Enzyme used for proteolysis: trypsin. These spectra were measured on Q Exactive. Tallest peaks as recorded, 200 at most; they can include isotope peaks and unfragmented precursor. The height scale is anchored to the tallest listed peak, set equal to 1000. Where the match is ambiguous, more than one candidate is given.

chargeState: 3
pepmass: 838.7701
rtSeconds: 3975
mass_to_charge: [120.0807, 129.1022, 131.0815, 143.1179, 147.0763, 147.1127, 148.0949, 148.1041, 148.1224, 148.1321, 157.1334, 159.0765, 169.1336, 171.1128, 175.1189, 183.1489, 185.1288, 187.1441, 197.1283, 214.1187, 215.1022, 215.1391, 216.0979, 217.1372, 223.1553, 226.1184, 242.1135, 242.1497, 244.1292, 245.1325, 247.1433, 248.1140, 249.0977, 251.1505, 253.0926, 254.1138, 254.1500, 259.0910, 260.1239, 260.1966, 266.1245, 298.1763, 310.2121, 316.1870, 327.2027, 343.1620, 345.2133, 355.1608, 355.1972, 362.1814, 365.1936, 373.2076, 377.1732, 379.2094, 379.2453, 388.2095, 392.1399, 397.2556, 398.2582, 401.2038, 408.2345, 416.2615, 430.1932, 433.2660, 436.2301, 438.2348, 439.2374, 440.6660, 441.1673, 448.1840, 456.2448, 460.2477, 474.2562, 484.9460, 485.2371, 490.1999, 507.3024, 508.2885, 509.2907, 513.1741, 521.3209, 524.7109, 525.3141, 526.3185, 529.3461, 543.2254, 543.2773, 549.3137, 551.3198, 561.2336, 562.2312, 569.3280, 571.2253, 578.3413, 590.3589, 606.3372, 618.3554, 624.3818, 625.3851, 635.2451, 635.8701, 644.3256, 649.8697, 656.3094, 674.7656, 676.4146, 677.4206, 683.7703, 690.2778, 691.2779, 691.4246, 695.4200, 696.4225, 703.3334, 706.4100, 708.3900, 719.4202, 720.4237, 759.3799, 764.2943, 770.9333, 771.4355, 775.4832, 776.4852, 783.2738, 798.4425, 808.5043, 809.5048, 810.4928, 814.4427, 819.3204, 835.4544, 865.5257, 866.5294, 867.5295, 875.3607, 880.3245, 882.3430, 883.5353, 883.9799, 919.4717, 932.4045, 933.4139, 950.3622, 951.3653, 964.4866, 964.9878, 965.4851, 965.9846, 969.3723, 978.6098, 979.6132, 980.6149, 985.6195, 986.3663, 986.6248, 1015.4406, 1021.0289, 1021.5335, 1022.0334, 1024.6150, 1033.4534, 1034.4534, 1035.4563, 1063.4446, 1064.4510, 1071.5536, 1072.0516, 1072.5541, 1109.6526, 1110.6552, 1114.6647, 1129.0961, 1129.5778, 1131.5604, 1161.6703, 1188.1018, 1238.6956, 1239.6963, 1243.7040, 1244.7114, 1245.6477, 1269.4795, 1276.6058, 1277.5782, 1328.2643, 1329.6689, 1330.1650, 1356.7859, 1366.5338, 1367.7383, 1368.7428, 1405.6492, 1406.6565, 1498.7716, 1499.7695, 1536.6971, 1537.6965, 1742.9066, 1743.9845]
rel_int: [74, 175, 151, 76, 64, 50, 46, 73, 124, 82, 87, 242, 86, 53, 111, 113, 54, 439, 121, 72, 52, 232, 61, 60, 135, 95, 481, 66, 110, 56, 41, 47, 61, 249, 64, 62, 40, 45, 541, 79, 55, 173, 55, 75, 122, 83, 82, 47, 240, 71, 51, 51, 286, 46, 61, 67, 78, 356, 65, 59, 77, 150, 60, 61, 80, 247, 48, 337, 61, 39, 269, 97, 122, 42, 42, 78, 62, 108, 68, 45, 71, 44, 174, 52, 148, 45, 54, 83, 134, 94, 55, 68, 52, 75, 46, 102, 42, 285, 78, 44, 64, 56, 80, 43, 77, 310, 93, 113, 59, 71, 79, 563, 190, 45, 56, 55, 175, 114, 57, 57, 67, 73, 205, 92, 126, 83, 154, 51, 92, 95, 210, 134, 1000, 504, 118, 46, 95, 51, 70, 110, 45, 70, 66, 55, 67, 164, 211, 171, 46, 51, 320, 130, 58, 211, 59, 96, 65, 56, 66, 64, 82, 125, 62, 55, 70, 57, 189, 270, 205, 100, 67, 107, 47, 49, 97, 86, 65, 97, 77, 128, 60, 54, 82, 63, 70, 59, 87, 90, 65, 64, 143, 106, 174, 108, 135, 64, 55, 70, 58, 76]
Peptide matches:
#1 SATITIGEDKMEEMIGIAVQHLK 0.99
Mods: none; Mass error: +0.6 ppm; Explained intensity: 54%; Cleavages seen: 18 of 22; Observed mass: 2513.288 Da; Order not fixed by the main ion series: S1-A2, G7-K10
Matched peaks: 129.1022 [y1-H2O], 131.0815 [a2], 143.1179 [internal IG-CO], 147.1127 [y1], 157.1334 [internal IA-CO], 159.0765 [b2], 171.1128 [internal IG], 185.1288 [internal IA], 187.1441 [internal TI-CO], 197.1283 [internal TI-H2O], 215.1391 [internal TI], 217.1372 [internal MI-CO], 223.1553 [internal HL-CO], 242.1135 [b3-H2O], 242.1497 [internal GIA], 244.1292 [internal DK], 245.1325 [internal MI], 251.1505 [internal HL], 259.0910 [internal EE], 260.1239 [b3], 260.1966 [y2], 266.1245 [internal QH], 298.1763 [internal TIT-H2O], 316.1870 [internal TIT], 345.2133 [a4], 355.1972 [b4-H2O], 365.1936 [internal VQH], 373.2076 [b4], 379.2094 [internal QHL], 379.2453 [y3-H2O], 397.2556 [y3], 398.2582 [y3 13C], 401.2038 [internal TIGE], 430.1932 [internal GEDK], 433.2660 [y8^2], 436.2301 [internal AVQH], 456.2448 [b5-H2O], 474.2562 [b5], 507.3024 [y4-H2O], 508.2885 [y4-NH3], 509.2907 [y4-NH3 13C], 525.3141 [y4], 526.3185 [y4 13C], 569.3280 [b6-H2O], 624.3818 [y5], 625.3851 [y5 13C], 695.4200 [y6], 696.4225 [y6 13C], 703.3334 [b13^2], 808.5043 [y7], 809.5048 [y7 13C], 865.5257 [y8], 866.5294 [y8 13C], 867.5295 [y8 13C2], 964.4866 [y17^2], 964.9878 [y17^2 13C], 965.4851 [y17^2 13C2], 965.9846 [y17^2 13C3], 978.6098 [y9], 979.6132 [y9 13C], 980.6149 [y9 13C2], 1021.0289 [y18^2], 1021.5335 [y18^2 13C], 1022.0334 [y18^2 13C2], 1071.5536 [y19^2], 1072.0516 [y19^2 13C], 1072.5541 [y19^2 13C2], 1109.6526 [y10], 1110.6552 [y10 13C], 1238.6956 [y11], 1239.6963 [y11 13C], 1276.6058 [b12], 1367.7383 [y12], 1368.7428 [y12 13C], 1405.6492 [b13], 1406.6565 [b13 13C], 1498.7716 [y13], 1499.7695 [y13 13C], 1536.6971 [b14], 1537.6965 [b14 13C]